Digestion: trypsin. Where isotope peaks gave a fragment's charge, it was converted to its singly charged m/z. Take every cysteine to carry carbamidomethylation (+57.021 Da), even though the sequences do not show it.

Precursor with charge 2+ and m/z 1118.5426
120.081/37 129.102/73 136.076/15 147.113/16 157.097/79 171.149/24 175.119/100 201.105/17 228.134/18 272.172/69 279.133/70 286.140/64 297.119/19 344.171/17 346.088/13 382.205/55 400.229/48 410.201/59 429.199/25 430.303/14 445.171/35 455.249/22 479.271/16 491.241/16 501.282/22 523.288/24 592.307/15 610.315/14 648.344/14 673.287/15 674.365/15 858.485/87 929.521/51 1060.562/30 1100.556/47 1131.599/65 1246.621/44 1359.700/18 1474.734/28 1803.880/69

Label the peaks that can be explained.
| m/z | ion |
|---|---|
| 175.119 | y1 |
| 858.485 | y7 |
| 157.097 | b2 |
| 129.102 | a2 |
| 1803.880 | y16 |
| 1131.599 | y10 |
| 286.140 | b3 |
| 929.521 | y8 |
| 400.229 | y3 |
| 1246.621 | y11 |
| 120.081 | immonium F |
| 1060.562 | y9 |
| 1474.734 | y13 |
| 501.282 | y4 |
| 1359.700 | y12 |
| 673.287 | internal PMTDLD |
| 648.344 | y5 |

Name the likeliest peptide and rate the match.
1. GVEFPMTDLDAMAPIFTPQR (0.99)